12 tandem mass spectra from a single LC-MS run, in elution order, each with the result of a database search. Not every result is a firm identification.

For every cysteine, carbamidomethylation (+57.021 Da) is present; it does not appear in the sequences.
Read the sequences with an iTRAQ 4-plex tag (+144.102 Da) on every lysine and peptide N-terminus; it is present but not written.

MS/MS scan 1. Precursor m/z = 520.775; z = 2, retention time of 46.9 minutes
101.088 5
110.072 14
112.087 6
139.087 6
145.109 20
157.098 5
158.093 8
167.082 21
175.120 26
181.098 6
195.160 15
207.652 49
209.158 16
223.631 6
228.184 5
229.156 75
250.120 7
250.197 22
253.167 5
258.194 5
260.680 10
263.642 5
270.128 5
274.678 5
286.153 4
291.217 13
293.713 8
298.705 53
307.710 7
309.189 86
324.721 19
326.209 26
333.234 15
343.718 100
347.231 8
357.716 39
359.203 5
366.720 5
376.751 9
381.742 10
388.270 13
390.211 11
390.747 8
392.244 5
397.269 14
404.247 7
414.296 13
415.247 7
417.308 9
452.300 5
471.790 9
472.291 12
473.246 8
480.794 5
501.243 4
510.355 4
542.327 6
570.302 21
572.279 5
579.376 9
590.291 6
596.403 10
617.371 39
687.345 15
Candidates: unassigned
Neutral mass: 1039.535 Da

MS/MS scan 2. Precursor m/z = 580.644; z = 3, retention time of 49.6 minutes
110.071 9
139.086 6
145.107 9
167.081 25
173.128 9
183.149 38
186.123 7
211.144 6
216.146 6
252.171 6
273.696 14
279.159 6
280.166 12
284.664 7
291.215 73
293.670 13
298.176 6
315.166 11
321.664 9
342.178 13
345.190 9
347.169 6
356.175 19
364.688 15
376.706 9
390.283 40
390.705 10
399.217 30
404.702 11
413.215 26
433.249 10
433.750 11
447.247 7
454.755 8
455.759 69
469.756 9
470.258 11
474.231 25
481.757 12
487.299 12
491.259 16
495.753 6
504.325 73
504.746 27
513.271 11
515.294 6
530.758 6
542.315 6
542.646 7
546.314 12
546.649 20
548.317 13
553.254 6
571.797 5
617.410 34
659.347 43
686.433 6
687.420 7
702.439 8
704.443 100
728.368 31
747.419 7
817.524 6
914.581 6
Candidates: no peptide assigned
Neutral mass: 1738.910 Da

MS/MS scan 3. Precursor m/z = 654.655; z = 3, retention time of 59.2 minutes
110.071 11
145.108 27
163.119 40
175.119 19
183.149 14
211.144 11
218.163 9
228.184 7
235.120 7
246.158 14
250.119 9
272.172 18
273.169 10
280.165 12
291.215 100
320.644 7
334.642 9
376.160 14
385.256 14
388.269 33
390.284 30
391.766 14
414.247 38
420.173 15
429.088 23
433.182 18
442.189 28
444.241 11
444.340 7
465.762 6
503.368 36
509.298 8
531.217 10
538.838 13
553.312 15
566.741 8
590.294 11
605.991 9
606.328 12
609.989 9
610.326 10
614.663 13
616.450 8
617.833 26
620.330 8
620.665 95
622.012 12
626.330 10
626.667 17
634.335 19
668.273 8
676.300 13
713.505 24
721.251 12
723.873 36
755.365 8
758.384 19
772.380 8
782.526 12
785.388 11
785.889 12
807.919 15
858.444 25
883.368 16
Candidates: unassigned
Neutral mass: 1960.943 Da

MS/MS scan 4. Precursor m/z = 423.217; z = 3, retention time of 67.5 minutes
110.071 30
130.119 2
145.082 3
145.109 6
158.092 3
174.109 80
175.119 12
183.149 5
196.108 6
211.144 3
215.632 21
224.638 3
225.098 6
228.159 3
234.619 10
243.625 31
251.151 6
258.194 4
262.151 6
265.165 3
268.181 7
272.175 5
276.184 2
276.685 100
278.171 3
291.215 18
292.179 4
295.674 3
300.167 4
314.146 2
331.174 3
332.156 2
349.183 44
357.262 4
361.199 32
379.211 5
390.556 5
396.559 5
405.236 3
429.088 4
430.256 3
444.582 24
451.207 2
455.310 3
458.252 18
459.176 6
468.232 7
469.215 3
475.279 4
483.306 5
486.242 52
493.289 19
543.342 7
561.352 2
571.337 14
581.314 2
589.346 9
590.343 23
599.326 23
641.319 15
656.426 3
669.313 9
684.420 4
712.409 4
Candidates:
1. FS(ph)PLLHSSR (confidence 0.95)
Chemical formula: C51[13C]3H87N15[15N]O17P
Monoisotopic mass: 1266.6244 Da
Share of listed intensity explained: 49%
Backbone bonds with an ion: 8 of 8
Neutral mass: 1266.629 Da
Explained peaks:
* 175.12 = y1
* 262.15 = y2
* 349.18 = y3
* 486.24 = y4
* 243.63 = y4^2
* 599.33 = y5
* 300.17 = y5^2
* 712.41 = y6
* 405.24 = y7^2
* 292.18 = b1
* 459.18 = b2
* 669.31 = b4
* 158.09 = y1-NH3
* 331.17 = y3-H2O
* 332.16 = y3-NH3
* 468.23 = y4-H2O
* 469.22 = y4-NH3
* 234.62 = y4-H2O^2
* 581.31 = y5-H2O
* 361.20 = b2-H3PO4
* 458.25 = b3-H3PO4
* 571.34 = b4-H3PO4
* 684.42 = b5-H3PO4
* 641.32 = a4
* 390.56 = p-H3PO4^3
* 183.15 = int PL-CO
* 211.14 = int PL
* 225.10 = int HS
* 251.15 = int LH
* 110.07 = imm. H
* 145.11 = tag ion

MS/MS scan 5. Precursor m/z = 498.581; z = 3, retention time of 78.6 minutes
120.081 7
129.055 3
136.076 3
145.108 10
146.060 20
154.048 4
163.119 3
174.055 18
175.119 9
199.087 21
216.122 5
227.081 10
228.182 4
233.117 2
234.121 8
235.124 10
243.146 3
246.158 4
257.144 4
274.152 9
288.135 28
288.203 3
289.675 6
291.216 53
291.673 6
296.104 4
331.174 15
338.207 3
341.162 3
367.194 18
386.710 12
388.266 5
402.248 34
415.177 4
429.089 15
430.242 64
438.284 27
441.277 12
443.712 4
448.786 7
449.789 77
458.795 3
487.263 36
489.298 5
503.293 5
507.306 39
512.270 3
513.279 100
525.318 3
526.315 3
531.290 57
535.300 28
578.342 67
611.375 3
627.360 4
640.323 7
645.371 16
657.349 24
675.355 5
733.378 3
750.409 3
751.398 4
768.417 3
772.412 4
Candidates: none found
Neutral mass: 1492.721 Da

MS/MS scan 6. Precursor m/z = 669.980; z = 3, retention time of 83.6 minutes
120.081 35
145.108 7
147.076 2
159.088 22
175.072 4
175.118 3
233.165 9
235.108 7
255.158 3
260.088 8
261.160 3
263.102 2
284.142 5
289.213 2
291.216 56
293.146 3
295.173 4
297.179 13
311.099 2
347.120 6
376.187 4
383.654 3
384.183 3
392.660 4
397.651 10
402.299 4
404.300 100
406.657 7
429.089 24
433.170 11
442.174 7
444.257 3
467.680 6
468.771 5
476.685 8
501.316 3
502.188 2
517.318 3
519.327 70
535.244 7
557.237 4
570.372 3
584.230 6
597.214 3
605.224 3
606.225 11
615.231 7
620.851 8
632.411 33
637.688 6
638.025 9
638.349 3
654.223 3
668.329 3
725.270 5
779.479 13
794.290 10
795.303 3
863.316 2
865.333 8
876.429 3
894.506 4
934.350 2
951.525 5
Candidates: not identified
Neutral mass: 2006.918 Da

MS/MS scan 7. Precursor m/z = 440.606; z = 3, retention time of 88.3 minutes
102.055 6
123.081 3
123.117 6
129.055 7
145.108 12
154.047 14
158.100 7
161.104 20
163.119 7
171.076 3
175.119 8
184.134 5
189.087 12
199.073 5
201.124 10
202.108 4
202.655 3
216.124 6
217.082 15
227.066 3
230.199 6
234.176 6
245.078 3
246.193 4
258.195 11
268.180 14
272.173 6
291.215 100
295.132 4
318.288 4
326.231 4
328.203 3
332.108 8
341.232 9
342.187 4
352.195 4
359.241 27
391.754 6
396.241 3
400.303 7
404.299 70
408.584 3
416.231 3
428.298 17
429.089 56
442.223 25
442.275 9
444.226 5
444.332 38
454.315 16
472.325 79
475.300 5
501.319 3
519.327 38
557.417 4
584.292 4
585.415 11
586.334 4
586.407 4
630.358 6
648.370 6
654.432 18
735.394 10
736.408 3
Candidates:
1. LTLISEDIK (confidence 0.95)
Chemical formula: C54[13C]6H106N12[15N]2O18
Monoisotopic mass: 1318.7952 Da
Share of listed intensity explained: 63%
Backbone bonds with an ion: 8 of 8
Neutral mass: 1318.796 Da
Explained peaks:
* 291.22 = y1
* 404.30 = y2
* 202.66 = y2^2
* 519.33 = y3
* 648.37 = y4
* 258.20 = b1
* 359.24 = b2
* 472.33 = b3
* 585.42 = b4
* 501.32 = y3-H2O
* 630.36 = y4-H2O
* 416.23 = y6-NH3^2
* 341.23 = b2-H2O
* 454.32 = b3-H2O
* 654.43 = b5-H2O
* 230.20 = a1
* 444.33 = a3
* 557.42 = a4
* 189.09 = int SE-CO
* 199.07 = int SE-H2O
* 201.12 = int IS
* 217.08 = int SE
* 227.07 = int ED-H2O
* 245.08 = int ED
* 332.11 = int SED
* 102.06 = imm. E
* 145.11 = tag ion

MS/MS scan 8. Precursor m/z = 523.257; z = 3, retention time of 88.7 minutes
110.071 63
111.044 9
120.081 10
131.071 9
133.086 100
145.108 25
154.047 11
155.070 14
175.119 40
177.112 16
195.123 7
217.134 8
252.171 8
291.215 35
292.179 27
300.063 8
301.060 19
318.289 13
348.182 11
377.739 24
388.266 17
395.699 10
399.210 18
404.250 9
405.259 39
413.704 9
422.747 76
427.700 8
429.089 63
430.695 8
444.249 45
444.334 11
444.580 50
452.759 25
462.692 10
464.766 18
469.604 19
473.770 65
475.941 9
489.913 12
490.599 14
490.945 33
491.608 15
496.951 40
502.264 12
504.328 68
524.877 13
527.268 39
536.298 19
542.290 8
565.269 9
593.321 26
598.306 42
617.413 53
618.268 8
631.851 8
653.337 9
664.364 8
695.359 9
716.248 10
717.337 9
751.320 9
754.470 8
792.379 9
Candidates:
1. FPFGIS(ph)PAQSHR (confidence 0.90)
Chemical formula: C66[13C]3H103N19[15N]O20P
Monoisotopic mass: 1566.7466 Da
Share of listed intensity explained: 24%
Backbone bonds with an ion: 8 of 11
Neutral mass: 1566.749 Da
Explained peaks:
* 175.12 = y1
* 399.21 = y3
* 527.27 = y4
* 598.31 = y5
* 695.36 = y6
* 348.18 = y6^2
* 292.18 = b1
* 536.30 = b3
* 593.32 = b4
* 490.60 = p-H3PO4^3
* 110.07 = imm. H
* 120.08 = imm. F
* 145.11 = tag ion

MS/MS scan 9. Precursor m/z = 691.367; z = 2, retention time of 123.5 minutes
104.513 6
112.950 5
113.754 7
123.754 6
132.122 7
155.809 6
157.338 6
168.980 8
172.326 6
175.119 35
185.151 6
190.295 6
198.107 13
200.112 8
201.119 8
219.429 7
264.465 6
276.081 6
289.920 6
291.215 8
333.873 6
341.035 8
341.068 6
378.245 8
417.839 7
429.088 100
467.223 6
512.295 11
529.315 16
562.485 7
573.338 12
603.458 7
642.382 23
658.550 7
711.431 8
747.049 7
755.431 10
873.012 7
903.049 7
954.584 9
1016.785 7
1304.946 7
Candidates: unknown
Neutral mass: 1380.719 Da

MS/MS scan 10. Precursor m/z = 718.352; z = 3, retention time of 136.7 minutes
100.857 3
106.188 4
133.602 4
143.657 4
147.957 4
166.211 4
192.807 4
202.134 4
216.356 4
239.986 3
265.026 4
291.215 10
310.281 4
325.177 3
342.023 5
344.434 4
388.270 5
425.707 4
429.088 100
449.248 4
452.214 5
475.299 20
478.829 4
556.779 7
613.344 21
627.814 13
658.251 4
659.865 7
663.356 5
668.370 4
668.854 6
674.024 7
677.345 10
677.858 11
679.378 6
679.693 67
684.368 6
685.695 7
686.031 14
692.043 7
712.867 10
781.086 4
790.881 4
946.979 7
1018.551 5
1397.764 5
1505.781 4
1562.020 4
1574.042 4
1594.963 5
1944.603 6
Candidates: unidentified
Neutral mass: 2152.034 Da

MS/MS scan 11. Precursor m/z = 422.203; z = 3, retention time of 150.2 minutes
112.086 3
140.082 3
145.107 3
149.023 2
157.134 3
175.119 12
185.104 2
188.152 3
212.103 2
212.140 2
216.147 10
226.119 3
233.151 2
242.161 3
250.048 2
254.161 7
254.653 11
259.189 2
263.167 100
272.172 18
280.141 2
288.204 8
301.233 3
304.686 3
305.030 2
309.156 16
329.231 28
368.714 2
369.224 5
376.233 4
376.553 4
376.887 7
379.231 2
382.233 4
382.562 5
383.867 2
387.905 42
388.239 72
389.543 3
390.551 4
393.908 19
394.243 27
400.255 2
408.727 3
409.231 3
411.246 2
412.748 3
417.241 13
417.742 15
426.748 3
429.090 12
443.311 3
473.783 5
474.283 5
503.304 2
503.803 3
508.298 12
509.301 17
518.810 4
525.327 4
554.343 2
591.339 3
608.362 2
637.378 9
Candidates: no reliable match
Neutral mass: 1263.587 Da

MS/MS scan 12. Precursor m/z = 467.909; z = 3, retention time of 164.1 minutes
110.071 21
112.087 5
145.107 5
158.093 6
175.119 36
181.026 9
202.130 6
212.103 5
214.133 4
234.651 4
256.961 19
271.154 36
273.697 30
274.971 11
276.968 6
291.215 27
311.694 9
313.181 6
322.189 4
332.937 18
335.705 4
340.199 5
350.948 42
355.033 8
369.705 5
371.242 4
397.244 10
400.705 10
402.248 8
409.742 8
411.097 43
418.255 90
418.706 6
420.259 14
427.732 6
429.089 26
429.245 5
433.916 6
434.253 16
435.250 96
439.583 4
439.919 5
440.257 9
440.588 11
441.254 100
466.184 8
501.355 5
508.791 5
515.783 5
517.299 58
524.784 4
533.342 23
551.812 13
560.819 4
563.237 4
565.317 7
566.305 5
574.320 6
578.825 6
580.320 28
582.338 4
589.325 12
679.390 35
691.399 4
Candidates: unknown
Neutral mass: 1400.705 Da

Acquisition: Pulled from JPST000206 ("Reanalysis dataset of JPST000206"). The sample derives from Homo sapiens. The sample: strain: HCT116; material: cells; extract: IMAC phosphopeptide enrichment; itraq mix: metastatic clone (116, 117) and non-metastatic parent clone (114, 115). Proteins were digested with trypsin. Analysis was carried out on LTQ Orbitrap Velos.